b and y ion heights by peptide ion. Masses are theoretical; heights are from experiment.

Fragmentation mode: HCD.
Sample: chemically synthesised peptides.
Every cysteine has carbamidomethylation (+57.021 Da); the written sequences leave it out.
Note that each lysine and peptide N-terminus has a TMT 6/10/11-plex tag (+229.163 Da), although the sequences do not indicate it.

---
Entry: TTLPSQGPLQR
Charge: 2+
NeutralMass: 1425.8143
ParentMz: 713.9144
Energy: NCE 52
moz: [175.119,303.178,331.218,416.262,432.266,513.314,545.350,570.336,642.402,698.394,729.434,785.426,857.493,882.479,914.514,995.563]
i: [85,12,99,3,100,8,64,8,2,2,6,3,3,6,3,2]
assignment: ["y1","y2","b1","y3","b2","y4","b3","y5","b4","y6","b5","y7","b6","y8","b7","y9"]

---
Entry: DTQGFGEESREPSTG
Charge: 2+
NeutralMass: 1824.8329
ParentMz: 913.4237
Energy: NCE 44
moz: [177.087,264.119,345.197,361.172,446.245,574.303,631.325,668.820,733.348,778.393,835.415,964.457,1048.454,1093.500,1180.532,1481.650]
i: [10,8,100,19,31,33,47,5,29,23,23,19,6,16,7,12]
assignment: ["y2","y3","b1","y4","b2","b3","b4","b10++","y7","b5","b6","b7","y10","b8","b9","y14"]

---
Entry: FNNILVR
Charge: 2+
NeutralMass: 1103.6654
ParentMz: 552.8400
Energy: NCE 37
moz: [175.119,274.187,377.239,387.271,491.282,500.355,605.324,614.398,718.409,728.441,831.493,930.561]
i: [100,8,11,7,14,6,86,7,70,23,59,23]
assignment: ["y1","y2","b1","y3","b2","y4","b3","y5","b4","y6","b5","b6"]

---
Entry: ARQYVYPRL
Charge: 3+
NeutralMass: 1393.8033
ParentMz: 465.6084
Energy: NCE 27
moz: [132.102,193.132,229.158,274.663,288.203,293.187,301.207,374.719,385.256,424.253,457.308,505.785,548.319,554.311,647.388,810.451,938.509]
i: [15,4,58,8,3,27,4,11,44,42,17,100,76,5,30,14,14]
assignment: ["y1","y3++","b2++","y4++","y2","b3++","b1","b4++","y3","b5++","b2","b6++","y4","b7++","y5","y6","y7"]

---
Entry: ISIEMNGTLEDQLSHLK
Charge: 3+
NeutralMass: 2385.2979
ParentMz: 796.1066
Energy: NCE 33
moz: [313.713,343.254,357.229,376.276,413.771,489.360,535.314,543.370,626.419,672.413,713.451,803.453,826.535,917.496,1069.620,1075.566,1188.650,1198.663,1311.747,1432.719]
i: [14,13,15,100,8,75,7,9,36,42,76,31,29,11,12,38,10,23,8,27]
assignment: ["y3++","b1","y4++","y1","y5++","y2","y7++","b3","y3","b4","y4","b5","y5","b6","y7","b8","b9","y8","y9","b11"]

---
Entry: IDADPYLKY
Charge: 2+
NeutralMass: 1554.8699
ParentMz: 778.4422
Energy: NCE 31
moz: [343.254,458.281,529.318,539.339,644.345,652.423,687.905,741.398,815.486,904.461,912.539,1017.545,1027.566,1098.603,1213.630]
i: [11,29,6,14,100,7,19,1,2,5,65,4,3,8,5]
assignment: ["b1","b2","b3","y2","b4","y3","b8++","b5","y4","b6","y5","b7","y6","y7","y8"]

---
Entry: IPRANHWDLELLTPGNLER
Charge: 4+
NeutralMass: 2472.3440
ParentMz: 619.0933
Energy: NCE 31
moz: [175.119,304.162,343.185,343.254,393.709,407.223,417.246,444.917,459.777,487.932,525.626,531.289,552.817,563.321,588.310,597.003,610.330,666.872,685.363,686.376,731.394,786.410,787.936,844.478,895.002,899.495,1012.579]
i: [4,1,38,3,8,9,1,6,3,29,16,4,3,2,14,10,23,11,92,27,100,25,75,20,5,8,2]
assignment: ["y1","y2","y6++","b1","y7++","b8+++","y3","b9+++","b6++","b10+++","b11+++","y4","b7++","b12+++","y5","b13+++","b8++","b9++","y6","b16+++","b10++","y7","b11++","b12++","b13++","y8","y9"]

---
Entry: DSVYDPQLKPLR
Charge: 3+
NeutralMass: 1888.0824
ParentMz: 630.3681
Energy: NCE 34
moz: [175.119,345.197,385.256,432.229,531.298,540.858,694.361,752.924,772.954,809.388]
i: [4,3,2,3,4,100,2,2,1,34]
assignment: ["y1","b1","y3","b2","b3","y7++","b4","b9++","y11++","b5"]

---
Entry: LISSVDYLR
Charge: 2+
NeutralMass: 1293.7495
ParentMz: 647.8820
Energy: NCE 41
moz: [175.119,288.203,343.254,451.266,456.338,543.370,566.293,630.402,665.362,729.471,752.394,839.426,844.498,952.510,1007.561]
i: [98,8,66,100,27,19,4,34,4,10,5,17,92,19,9]
assignment: ["y1","y2","b1","y3","b2","b3","y4","b4","y5","b5","y6","y7","b6","y8","b7"]